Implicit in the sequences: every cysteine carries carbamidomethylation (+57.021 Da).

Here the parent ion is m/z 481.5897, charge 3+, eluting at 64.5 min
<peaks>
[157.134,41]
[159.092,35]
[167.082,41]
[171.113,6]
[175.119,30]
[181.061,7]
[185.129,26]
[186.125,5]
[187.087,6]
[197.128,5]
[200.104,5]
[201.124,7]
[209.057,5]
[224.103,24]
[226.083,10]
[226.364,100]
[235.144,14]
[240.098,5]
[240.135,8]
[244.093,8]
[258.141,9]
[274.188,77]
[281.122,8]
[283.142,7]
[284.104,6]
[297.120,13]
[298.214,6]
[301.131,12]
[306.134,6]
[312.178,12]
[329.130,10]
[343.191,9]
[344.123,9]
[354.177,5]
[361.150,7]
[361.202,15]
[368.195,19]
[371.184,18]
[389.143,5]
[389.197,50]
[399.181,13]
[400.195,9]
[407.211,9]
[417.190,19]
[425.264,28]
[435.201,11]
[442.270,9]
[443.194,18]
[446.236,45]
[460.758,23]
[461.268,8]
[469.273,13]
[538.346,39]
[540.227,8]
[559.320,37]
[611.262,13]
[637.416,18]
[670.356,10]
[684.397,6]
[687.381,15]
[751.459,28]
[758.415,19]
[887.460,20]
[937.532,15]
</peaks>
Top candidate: ENYVWNVLLHR, 99%
Molecular formula: C67H99N19O17 | Theoretical neutral mass: 1441.7466 Da | Error: +0.4 ppm | Cleavages seen: 8 of 10 | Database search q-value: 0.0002 | Source protein: Golgi-specific brefeldin A-resistance guanine nucleotide exchange factor 1 (GBF1, Q92538) | Taxon: Homo sapiens | Measured neutral mass: 1441.747 Da | Order not fixed by the main ion series: E1-N2, Y3-V4
Fragment matches: 175.12 y1+, 312.18 y2+, 425.26 y3+, 538.35 y4+, 637.42 y5+, 751.46 y6+, 937.53 y7+, 469.27 y7++, 244.09 b2+, 460.76 y7-NH3++, 226.08 b2-H2O+, 389.14 b3-H2O+, 159.09 imm. W

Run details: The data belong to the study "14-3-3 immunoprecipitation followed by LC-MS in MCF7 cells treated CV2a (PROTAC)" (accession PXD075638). Species of origin: Homo sapiens. Sample details: strain: MCF7; material: cells; extract: pan-14-3-3 immunoprecipitation. The digest was prepared with trypsin. The mass spectrometer used was Orbitrap Exploris 480, with HCD as the fragmentation method.